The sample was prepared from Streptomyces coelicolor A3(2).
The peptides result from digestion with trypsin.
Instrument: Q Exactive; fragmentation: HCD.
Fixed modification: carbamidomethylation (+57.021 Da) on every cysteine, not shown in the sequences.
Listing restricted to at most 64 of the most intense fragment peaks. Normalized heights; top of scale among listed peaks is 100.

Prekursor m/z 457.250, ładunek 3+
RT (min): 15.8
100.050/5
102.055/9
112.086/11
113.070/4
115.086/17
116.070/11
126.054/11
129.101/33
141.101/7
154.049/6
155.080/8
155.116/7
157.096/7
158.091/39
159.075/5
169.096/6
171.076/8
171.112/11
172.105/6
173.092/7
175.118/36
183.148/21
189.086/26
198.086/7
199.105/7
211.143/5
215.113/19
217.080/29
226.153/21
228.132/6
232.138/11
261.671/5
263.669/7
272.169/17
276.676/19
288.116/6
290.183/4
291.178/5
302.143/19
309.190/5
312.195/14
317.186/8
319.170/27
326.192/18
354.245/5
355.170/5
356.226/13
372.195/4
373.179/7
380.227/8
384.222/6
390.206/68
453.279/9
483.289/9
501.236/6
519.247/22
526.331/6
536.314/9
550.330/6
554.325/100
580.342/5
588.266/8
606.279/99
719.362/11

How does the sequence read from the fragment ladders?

Neutral mass 1368.728 Da (precursor m/z 457.250, 3+).

The y-ion series, read from the C-terminus, with a start of 19.018 (water plus a proton):
y1 175.118: +156.100 = R
y2 232.138: +57.020 = G
y3 319.170: +87.032 = S
y4 390.206: +71.036 = A
y5 519.247: +129.041 = E
y6 606.279: +87.032 = S
y7 719.362: +113.083 = L/I
Intact peptide (MH+) less the final y ion: 650.37 = a stretch of undetermined residues

Start at 1.007 (a proton) and follow the b series from the N-terminus:
b2 199.105: +198.098 = a gap that fits P + T (order open)
b4 384.222: +185.117 = a gap that fits G + K (order open)
b5 483.289: +99.067 = V
b6 554.325: +71.036 = A

Given the precursor mass, the b ion at 554.325 and the y ion at 719.362 break bonds that are 97.06 apart: P

Reading, N- to C-terminus: [198.098 Da][185.117 Da]VAPLSEASGR (unresolved stretches are given as masses). Read L as L or I.

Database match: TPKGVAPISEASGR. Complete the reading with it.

198.098 Da is TP, whose residues add up to 198.100.
185.117 Da is KG, whose residues add up to 185.116.
Whole peptide: calculated 1368.736 Da, measured 1368.728.

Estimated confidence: confident
Peak identities: {"Imm-E": 102.055, "Imm-R-17": 112.086, "internal GV-28": 129.101, "internal AP-28": 141.101, "internal GV": 157.096, "y1-17": 158.091, "internal AS": 159.075, "internal AP": 169.096, "a2": 171.112, "y1": 175.118, "internal PI-28": 183.148, "internal SE-28": 189.086, "b2": 199.105, "internal PI": 211.143, "y2-17": 215.113, "internal SE": 217.080, "internal PK": 226.153, "internal GVA": 228.132, "y2": 232.138, "internal SEA": 288.116, "y3-17": 302.143, "b3-18": 309.190, "b7-18^2": 317.186, "y3": 319.170, "b7^2": 326.192, "a4": 356.226, "y4-18": 372.195, "y4-17": 373.179, "b4": 384.222, "y4": 390.206, "internal PKGVA": 453.279, "b5": 483.289, "y5-18": 501.236, "y5": 519.247, "a6": 526.331, "b6-18": 536.314, "internal PKGVAP": 550.330, "b6": 554.325, "y6-18": 588.266, "y6": 606.279, "y7": 719.362}